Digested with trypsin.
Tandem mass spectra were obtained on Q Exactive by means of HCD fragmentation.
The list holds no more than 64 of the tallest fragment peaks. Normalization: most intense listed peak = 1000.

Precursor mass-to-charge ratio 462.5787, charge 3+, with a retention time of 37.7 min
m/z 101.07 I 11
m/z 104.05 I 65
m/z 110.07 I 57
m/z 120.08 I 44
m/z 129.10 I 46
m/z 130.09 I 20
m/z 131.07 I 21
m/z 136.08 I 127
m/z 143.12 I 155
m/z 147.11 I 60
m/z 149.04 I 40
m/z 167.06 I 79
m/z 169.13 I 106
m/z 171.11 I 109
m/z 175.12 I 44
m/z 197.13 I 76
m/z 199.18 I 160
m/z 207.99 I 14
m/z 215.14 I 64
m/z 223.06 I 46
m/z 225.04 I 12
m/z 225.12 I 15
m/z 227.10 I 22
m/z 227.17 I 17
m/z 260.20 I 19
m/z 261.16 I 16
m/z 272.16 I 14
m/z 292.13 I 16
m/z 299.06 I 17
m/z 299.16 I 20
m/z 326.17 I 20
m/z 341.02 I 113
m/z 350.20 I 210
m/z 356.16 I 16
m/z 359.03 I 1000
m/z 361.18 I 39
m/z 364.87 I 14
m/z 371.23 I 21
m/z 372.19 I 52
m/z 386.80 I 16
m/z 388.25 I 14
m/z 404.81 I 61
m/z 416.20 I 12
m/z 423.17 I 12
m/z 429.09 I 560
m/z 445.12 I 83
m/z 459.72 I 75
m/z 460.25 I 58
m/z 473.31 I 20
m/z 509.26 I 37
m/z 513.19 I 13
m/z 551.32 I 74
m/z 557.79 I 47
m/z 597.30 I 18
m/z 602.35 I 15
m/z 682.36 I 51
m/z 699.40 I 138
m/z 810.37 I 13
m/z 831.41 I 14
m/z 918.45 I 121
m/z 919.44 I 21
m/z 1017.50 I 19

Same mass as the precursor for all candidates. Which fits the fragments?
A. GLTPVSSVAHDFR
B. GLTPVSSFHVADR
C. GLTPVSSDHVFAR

The answer is B. b and y ions matched: 10 for A, 14 for B and 10 for C.

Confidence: 99%
Interpreted peaks:
175.12,y1
361.18,y3
460.25,y4
597.30,y5
299.16,y5++
831.41,y7
416.20,y7++
918.45,y8
459.72,y8++
1017.50,y9
509.26,y9++
557.79,y10++
372.19,y10+++
171.11,b2
272.16,b3
143.12,a2
110.07,imm(H)
120.08,imm(F)